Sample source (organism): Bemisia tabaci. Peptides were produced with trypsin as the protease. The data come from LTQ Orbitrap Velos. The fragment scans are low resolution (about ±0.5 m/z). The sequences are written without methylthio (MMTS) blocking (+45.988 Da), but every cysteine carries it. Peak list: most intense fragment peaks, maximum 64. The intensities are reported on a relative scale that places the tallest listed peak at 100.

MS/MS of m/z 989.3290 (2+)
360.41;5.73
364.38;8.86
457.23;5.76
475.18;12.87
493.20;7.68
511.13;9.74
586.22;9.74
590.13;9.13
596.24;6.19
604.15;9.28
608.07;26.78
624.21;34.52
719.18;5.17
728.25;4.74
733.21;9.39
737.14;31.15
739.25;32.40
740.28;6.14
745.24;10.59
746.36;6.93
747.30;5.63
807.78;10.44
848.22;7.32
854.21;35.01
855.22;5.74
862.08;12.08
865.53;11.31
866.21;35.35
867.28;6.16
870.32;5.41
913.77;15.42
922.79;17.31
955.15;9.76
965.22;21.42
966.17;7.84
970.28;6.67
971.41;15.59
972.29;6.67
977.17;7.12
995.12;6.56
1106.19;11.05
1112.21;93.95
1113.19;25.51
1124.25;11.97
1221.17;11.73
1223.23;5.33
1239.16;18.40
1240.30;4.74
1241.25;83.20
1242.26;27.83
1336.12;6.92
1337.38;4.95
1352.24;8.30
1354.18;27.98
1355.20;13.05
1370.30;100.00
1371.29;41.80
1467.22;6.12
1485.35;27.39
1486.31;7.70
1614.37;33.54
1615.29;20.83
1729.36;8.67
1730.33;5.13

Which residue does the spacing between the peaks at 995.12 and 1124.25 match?
It works out to 129.13, which fits glutamate (E) (residue mass 129.04).

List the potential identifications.
HEEDIDDEEEEDEDDD
Estimated confidence: almost certain

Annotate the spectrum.
ion	m/z
y5	608.07
y6	737.14
y7	866.21
y8	995.12
y9	1124.25
y10	1239.16
y11	1354.18
b4	511.13
b5	624.21
b6	739.25
b7	854.21
b9	1112.21
b10	1241.25
b11	1370.30
b12	1485.35
b13	1614.37
b13^2	807.78
b14	1729.36
b15^2	922.79
y5-18	590.13
y6-18	719.18
y7-18	848.22
y8-18	977.17
y9-18	1106.19
y10-18	1221.17
y11-18	1336.12
b8-18	965.22
b10-18	1223.23
b11-18	1352.24
a5	596.24
a8	955.15
b6 isotope	740.28
b7 isotope	855.22
y7 isotope	867.28
b8-18 isotope	966.17
b9 isotope	1113.19
y10 isotope	1240.30
b10 isotope	1242.26
y11 isotope	1355.20
b11 isotope	1371.29
b12 isotope	1486.31
b13 isotope	1615.29
b14 isotope	1730.33